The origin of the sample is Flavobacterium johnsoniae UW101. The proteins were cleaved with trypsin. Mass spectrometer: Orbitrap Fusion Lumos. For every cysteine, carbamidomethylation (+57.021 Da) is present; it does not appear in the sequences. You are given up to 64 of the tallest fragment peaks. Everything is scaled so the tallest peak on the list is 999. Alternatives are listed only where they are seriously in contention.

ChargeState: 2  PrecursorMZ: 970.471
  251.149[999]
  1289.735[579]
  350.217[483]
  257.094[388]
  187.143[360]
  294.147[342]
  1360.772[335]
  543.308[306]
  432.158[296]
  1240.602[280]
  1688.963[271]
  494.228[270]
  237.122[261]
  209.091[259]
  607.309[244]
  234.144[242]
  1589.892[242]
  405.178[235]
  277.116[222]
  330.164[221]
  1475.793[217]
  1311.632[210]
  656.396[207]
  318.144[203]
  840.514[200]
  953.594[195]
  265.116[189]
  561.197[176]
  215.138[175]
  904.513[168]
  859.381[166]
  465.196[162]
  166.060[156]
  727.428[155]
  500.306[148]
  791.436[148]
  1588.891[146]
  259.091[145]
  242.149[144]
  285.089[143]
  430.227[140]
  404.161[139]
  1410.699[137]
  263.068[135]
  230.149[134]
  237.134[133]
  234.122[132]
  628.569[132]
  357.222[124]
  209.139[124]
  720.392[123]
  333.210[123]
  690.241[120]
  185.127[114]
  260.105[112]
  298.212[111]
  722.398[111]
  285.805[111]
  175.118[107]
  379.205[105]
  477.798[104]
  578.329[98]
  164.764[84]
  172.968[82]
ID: TLDM[Oxidation]GCGTAILAILAEM[Oxidation]K (confidence 0.90)
Mods: oxidation on M4 and oxidation on M17
Calculated mass: 1938.9465 Da
Bond coverage: 8 of 17
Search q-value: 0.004
From protein: Ribosomal protein L11 methyltransferase (prmA, A5FE47)
Taxon: Flavobacterium johnsoniae
Measured neutral mass: 1938.927 Da
Stretches of unproven order: T1-L2, M4-I10, A15-E16, M17-K18
Peaks accounted for: a2 = 187.143, b2 = 215.138, y2-CH4SO = 230.149, y2 = 294.147, int(AIL) = 298.212, b3 = 330.164, y3-H2O = 405.178, y4-CH4SO = 430.227, y4 = 494.228, y5-CH4SO = 543.308, y5 = 607.309, y6-CH4SO = 656.396, y6 = 720.392, y7-CH4SO = 727.428, y7 = 791.436, y8-CH4SO = 840.514, y8 = 904.513, y9-CH4SO = 953.594